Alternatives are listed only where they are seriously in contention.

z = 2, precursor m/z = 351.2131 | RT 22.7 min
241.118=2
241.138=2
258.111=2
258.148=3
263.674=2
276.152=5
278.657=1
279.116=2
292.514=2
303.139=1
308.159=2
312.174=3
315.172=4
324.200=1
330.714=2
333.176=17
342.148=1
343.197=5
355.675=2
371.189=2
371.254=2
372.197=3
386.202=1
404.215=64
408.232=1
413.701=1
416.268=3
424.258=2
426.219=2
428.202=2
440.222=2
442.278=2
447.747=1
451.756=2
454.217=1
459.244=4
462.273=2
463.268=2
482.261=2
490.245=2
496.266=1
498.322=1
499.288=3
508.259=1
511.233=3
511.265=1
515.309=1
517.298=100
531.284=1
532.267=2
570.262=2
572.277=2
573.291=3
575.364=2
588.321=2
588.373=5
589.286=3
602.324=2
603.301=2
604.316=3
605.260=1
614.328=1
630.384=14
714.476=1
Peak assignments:
ion	m/z
y2	276.152
y3	333.176
y4	404.215
y5	517.298
y6	630.384
y2-H2O	258.148
y4-H2O	386.202
y5-H2O	499.288
internal IAGE	371.189
Assignment: ALIAGEK
Reliability: high, 99%
Precursor error: -0.4 ppm | Intensity explained: 65% | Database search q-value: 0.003 | Observed mass: 700.412 Da | Order taken from the database: E6-K7

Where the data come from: The sample material stems from Phocaeicola dorei CL02T00C15. Conditions of this sample: strain: CL02T00C15; medium: SAB+ broth. Digest: trypsin. For these measurements the instrument was timsTOF Pro.